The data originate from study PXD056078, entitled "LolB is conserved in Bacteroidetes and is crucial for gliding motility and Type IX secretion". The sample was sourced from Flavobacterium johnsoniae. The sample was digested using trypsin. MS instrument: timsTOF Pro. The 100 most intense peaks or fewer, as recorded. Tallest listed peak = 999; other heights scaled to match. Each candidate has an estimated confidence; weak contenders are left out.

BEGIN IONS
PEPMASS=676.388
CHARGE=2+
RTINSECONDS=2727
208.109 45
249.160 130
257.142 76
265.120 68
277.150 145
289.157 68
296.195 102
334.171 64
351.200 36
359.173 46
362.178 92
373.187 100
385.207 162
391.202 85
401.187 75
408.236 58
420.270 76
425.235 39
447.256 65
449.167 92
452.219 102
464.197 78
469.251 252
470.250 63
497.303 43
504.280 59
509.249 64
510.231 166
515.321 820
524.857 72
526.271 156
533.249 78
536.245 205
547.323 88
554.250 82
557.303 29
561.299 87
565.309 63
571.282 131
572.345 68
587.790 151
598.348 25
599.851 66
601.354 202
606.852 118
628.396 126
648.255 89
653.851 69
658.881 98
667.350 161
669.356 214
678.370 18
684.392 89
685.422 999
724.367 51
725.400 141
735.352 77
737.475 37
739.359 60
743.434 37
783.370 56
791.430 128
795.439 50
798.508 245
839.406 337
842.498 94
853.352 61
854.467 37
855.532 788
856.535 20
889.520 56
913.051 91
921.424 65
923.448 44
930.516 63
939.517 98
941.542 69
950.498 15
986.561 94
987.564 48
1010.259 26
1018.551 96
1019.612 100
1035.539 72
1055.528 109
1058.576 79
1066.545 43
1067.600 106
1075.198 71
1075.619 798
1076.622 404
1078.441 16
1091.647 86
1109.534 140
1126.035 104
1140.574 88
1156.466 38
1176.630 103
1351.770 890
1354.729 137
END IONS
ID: YIGYGLGLPLASK
Chance of being right: 0.99
Modifications: none; Chemical formula: C65H102N14O17; Monoisotopic mass: 1350.7547 Da; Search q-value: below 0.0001; Order not fixed by the main ion series: Y1-I2, P9-K13
Fragment annotation: 249.160 (a2); 277.150 (b2); 334.171 (b3); 497.303 (y5-H2O); 515.321 (y5); 536.245 (b5-H2O); 554.250 (b5); 628.396 (y6); 667.350 (b6); 685.422 (y7); 724.367 (b7); 798.508 (y8); 855.532 (y9); 856.535 (y9 isotope); 1058.576 (y11-NH3); 1075.619 (y11); 1076.622 (y11 isotope); 1351.770 (precursor)